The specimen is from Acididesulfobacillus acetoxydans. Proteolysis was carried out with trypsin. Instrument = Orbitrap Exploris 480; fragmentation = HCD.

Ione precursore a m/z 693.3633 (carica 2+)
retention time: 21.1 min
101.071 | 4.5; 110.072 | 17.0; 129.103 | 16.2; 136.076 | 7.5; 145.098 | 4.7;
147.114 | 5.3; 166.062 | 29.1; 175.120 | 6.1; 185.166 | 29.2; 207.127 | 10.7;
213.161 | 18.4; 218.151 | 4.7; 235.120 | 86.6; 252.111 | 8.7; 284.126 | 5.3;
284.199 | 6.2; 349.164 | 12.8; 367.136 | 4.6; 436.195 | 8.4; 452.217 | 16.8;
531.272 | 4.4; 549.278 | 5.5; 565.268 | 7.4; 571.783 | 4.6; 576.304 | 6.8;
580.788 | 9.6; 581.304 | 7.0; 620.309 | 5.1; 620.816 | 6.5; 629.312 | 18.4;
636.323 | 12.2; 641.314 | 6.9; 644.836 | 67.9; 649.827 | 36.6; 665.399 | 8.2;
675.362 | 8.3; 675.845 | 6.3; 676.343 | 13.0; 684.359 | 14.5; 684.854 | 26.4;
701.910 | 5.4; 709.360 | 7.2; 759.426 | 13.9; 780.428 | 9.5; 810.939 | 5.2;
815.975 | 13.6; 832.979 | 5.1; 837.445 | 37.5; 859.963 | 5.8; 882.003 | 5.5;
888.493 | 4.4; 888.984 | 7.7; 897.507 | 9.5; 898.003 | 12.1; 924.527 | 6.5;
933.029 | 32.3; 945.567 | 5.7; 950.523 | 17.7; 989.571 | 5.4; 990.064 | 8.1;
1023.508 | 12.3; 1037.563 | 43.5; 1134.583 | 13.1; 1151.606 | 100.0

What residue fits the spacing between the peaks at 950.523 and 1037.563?
It works out to 87.040, which fits serine (S) (residue mass 87.032).

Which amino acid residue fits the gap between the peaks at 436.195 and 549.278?
The gap comes to 113.083. The residue that fits is leucine or isoleucine (L/I), residue mass 113.084.

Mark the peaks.
- 101.071: imm(Q)
- 110.072: imm(H)
- 129.103: y1-H2O
- 147.114: y1
- 207.127: a2
- 235.120: b2
- 252.111: internal HN
- 349.164: b3
- 436.195: b4
- 531.272: b5-H2O
- 549.278: b5
- 576.304: y10^2+
- 620.309: b11^2+
- 620.816: b11^2+ M+1
- 636.323: y11-NH3^2+
- 644.836: y11^2+
- 684.359: p-H2O^2+
- 684.854: p-NH3^2+
- 780.428: y6
- 837.445: y7
- 950.523: y8
- 1037.563: y9
- 1134.583: y10-NH3
- 1151.606: y10

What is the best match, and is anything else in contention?
PHNSLGAQMFRK
ID confidence: firm, 99%

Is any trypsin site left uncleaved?
1, located after R11.

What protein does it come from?
Large ribosomal subunit protein uL13 (rplM, A0A8S0XVB5), residues 110 to 121.

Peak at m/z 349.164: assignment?
The peak at m/z 349.164 belongs to b3, i.e. the first 3 residues (PHN), charge 1+.

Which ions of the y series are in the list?
y1, y6, y7, y8, y9, y10 and y11.